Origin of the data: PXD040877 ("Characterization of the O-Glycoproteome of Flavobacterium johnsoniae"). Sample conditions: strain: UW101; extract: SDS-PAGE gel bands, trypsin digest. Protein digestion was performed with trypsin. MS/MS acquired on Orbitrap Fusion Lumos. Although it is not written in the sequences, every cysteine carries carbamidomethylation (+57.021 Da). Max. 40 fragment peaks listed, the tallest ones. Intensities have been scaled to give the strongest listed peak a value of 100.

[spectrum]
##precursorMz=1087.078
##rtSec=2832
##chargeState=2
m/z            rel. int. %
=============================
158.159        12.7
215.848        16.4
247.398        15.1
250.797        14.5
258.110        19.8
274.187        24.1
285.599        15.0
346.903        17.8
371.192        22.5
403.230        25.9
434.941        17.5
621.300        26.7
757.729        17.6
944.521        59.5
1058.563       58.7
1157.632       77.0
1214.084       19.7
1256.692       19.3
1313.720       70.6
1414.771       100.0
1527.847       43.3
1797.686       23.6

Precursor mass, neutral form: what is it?
Computed: 2172.141 Da. Method: (m/z − 1.00728) × 2.

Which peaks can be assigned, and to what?
274.19 = y2, 403.23 = y3, 621.30 = y4, 944.52 = y7, 1058.56 = y8, 1157.63 = y9, 1256.69 = y10, 1313.72 = y11, 1414.77 = y12, 1527.85 = y13, 258.11 = b3-H2O, 371.19 = b4-H2O

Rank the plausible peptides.
TSSLEQLTGVVNPLIW[+31.9898]EVR
How sure: fairly high, 90%
Other possibilities: none in contention

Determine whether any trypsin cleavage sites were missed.
There are none.